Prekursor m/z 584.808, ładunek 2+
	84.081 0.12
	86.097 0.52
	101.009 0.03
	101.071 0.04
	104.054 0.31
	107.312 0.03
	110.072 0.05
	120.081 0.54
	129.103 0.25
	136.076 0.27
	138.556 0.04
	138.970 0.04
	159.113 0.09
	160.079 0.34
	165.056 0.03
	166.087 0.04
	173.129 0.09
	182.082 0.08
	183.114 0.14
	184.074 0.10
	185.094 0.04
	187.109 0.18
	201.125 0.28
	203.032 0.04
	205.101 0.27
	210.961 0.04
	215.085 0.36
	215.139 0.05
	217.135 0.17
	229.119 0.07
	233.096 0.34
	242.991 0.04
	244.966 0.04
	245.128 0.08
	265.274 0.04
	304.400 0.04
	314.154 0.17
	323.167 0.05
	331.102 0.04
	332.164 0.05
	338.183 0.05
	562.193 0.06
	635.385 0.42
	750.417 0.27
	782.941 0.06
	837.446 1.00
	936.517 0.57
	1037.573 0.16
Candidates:
1) MTVSDAILRY (confidence 0.99)
Modifications: none
Formula: C51H85N13O16S
Calculated monoisotopic mass: 1167.5958 Da
Matched intensity: 69%
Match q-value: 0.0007
Source protein: Sorting nexin-11 (SNX11, Q9Y5W9)
Protein's organism: Homo sapiens
Residues whose order the peaks leave open: A6-L8
Marked peaks:
	84.081 0.12 [?]
	86.097 0.52 [immonium L/I]
	101.009 0.03 [?]
	101.071 0.04 [?]
	104.054 0.31 [immonium M]
	107.312 0.03 [?]
	110.072 0.05 [?]
	120.081 0.54 [?]
	129.103 0.25 [?]
	136.076 0.27 [immonium Y]
	138.556 0.04 [?]
	138.970 0.04 [?]
	159.113 0.09 [internal VS-CO]
	160.079 0.34 [?]
	165.056 0.03 [?]
	166.087 0.04 [?]
	173.129 0.09 [internal TV-CO]
	182.082 0.08 [y1]
	183.114 0.14 [internal TV-H2O]
	184.074 0.10 [?]
	185.094 0.04 [?]
	187.109 0.18 [internal VS]
	201.125 0.28 [internal TV]
	203.032 0.04 [?]
	205.101 0.27 [a2]
	210.961 0.04 [?]
	215.085 0.36 [b2-H2O]
	215.139 0.05 [?]
	217.135 0.17 [?]
	229.119 0.07 [?]
	233.096 0.34 [b2]
	242.991 0.04 [?]
	244.966 0.04 [?]
	245.128 0.08 [?]
	265.274 0.04 [?]
	304.400 0.04 [?]
	314.154 0.17 [b3-H2O]
	323.167 0.05 [?]
	331.102 0.04 [?]
	332.164 0.05 [b3]
	338.183 0.05 [y2]
	562.193 0.06 [?]
	635.385 0.42 [y5]
	750.417 0.27 [y6]
	782.941 0.06 [?]
	837.446 1.00 [y7]
	936.517 0.57 [y8]
	1037.573 0.16 [y9]

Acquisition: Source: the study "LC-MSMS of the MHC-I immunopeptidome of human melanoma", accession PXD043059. Organism of origin: Homo sapiens. The sample: extract: MHC class I immunoprecipitated peptides. Proteolytic digestion was not part of the sample preparation. Measurements were performed with orbitrap as the instrument.